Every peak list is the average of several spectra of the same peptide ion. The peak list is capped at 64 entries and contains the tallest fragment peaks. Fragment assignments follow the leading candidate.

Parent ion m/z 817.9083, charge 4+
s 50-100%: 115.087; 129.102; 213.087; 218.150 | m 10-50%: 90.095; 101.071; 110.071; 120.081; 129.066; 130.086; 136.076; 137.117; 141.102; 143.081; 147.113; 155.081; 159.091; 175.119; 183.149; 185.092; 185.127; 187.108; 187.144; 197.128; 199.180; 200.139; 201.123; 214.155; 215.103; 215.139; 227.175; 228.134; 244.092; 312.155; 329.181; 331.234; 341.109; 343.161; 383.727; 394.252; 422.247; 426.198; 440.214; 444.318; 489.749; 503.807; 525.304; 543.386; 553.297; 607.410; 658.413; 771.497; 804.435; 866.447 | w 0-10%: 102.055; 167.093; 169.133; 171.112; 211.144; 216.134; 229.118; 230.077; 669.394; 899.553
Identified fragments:
- y1+, 147.113
- y2+, 218.150
- y3+, 331.234
- y4+, 444.318
- y5+, 543.386
- y6+, 658.413
- y7+, 771.497
- y8+, 899.553
- b2+, 143.081
- y1-H2O+, 129.102
- y1-NH3+, 130.086
- y2-H2O+, 200.139
- y2-NH3+, 201.123
- a2+, 115.087
- int PDV, 312.155
- int DVQ, 343.161
- int PDVQ, 440.214
- int PDVQL, 553.297
- imm(Q), 101.071
Match: AAPDVQLLM[+57.0215]NDSQNDQSKQNDQIDVLLAK
Confidence in the match: low
Could also be: AAPDVQLLMNDSQNDQSK[+57.0215]QNDQIDVLLAK [very low]
The peaks do not settle the modification site.

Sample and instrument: Sample organism: Escherichia coli. Fragmentation was done with HCD.